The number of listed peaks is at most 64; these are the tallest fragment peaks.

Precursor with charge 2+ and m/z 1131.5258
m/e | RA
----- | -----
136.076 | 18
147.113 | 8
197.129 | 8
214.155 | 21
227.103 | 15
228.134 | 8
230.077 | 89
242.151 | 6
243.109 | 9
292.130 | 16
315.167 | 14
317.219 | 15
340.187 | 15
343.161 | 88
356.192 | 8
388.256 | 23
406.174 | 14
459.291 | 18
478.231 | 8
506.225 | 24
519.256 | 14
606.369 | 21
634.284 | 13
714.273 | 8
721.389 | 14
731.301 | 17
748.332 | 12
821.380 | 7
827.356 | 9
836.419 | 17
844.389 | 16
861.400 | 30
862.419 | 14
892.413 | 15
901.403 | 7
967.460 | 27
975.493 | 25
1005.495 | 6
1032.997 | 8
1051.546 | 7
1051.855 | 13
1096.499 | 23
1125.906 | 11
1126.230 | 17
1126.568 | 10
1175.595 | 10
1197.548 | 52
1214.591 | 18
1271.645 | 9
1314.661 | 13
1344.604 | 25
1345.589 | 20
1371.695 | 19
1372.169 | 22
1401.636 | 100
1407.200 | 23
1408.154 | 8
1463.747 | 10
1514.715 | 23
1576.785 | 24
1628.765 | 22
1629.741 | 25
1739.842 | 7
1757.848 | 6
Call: DNLYQNLGFTEMDDFAAGIK
Estimated probability: 0.99
Alternatives: none found
Elemental formula: C100H148N24O34S; Monoisotopic mass: 2261.0310 Da; Share of listed intensity explained: 61%; Bond coverage: 16 of 19; Source protein: Dipeptidyl-peptidase IV (Celly_3275, F0RF75); Position in protein: 523-542; Specificity: one end was not made by the enzyme
Explained peaks:
  147.113 y1
  317.219 y3
  388.256 y4
  459.291 y5
  721.389 y7
  836.419 y8
  967.460 y9
  1096.499 y10
  1197.548 y11
  1344.604 y12
  1401.636 y13
  1514.715 y14
  1628.765 y15
  230.077 b2
  343.161 b3
  506.225 b4
  634.284 b5
  748.332 b6
  731.301 b6-NH3
  844.389 b7-NH3
  901.403 b8-NH3
  315.167 a3
  478.231 a4
  228.134 int. NL
  242.151 int. AGI
  243.109 int. QN
  292.130 int. YQ
  356.192 int. QNL
  406.174 int. YQN
  519.256 int. NLYQ
  136.076 Y immonium

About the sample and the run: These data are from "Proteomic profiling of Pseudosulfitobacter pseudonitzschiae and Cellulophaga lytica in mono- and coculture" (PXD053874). Species in the dataset: Cellulophaga lytica and Pseudosulfitobacter pseudonitzschiae. Recorded for this sample: material: cells from agar colonies; medium: RMAR agar (1.2% agar). The digesting enzyme was trypsin. Recorded with HCD fragmentation (instrument: Orbitrap Exploris 480).